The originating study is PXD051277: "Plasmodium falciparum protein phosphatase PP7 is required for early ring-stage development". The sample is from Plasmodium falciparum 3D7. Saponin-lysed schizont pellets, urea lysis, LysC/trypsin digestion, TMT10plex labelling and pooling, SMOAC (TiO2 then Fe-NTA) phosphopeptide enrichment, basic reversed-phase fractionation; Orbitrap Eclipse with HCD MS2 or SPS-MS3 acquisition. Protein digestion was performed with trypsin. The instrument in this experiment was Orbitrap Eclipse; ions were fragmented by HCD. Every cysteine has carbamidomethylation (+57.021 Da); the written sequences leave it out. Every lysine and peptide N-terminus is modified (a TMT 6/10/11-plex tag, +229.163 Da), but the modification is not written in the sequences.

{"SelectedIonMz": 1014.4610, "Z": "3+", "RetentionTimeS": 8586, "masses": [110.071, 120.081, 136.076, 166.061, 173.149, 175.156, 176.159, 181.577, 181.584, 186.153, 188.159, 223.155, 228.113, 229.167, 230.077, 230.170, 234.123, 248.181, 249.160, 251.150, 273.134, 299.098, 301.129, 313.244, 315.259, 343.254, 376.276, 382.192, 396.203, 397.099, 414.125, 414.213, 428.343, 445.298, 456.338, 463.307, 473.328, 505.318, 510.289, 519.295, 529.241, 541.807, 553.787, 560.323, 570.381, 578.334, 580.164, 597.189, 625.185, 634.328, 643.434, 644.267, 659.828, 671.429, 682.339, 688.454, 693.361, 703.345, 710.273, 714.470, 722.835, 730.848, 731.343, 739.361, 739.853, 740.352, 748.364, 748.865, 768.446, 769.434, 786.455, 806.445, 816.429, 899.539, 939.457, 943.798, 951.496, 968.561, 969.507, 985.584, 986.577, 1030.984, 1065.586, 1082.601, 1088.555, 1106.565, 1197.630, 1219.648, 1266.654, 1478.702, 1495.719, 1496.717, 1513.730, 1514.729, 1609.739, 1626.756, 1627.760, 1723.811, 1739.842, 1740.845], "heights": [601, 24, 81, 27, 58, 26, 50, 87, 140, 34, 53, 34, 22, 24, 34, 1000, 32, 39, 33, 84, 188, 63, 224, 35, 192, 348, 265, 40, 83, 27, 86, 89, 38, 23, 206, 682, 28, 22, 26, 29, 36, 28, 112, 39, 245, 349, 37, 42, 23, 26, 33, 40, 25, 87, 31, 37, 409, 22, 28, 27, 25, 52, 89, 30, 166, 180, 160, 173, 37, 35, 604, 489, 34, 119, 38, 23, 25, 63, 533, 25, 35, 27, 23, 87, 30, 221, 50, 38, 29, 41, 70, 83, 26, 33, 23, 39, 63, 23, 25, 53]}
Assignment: LLNTDLS[Phospho]NDS[Phospho]NDMIHYIDDSK
Reliability: 99%
Alternative assignments: none found
Formula: C117[13C]8H201N29[15N]2O50P2S; Calculated mass: 3040.3544 Da; Precursor mass error: +2.2 ppm; Share of listed intensity explained: 72%; Neutral mass: 3040.361 Da
Ion assignments:
tag ion: 230.17
y2: 463.31
b5: 786.46
immonium H: 110.07
y6: 969.51
y5: 806.45
y4: 693.36
y3: 578.33
b1: 343.25
y1: 376.28
b3: 570.38
int HY: 301.13
y7: 1106.57
b2: 456.34
a1: 315.26
int HY-CO: 273.13
b6: 899.54
y7++: 553.79
int IHY: 414.21
b8-H3PO4: 1082.60
b4: 671.43
int IH: 251.15
immonium Y: 136.08
b7-H3PO4: 968.56
b9-H3PO4: 1197.63
int MIH: 382.19
y3-H2O: 560.32
y8: 1219.65
a2: 428.34
b5-H2O: 768.45
int HYID: 529.24
b5-NH3: 769.43
y2-H2O++: 223.16
int ND: 230.08
a4: 643.43
y7-H2O: 1088.56
y6-H2O: 951.50
y2-H2O: 445.30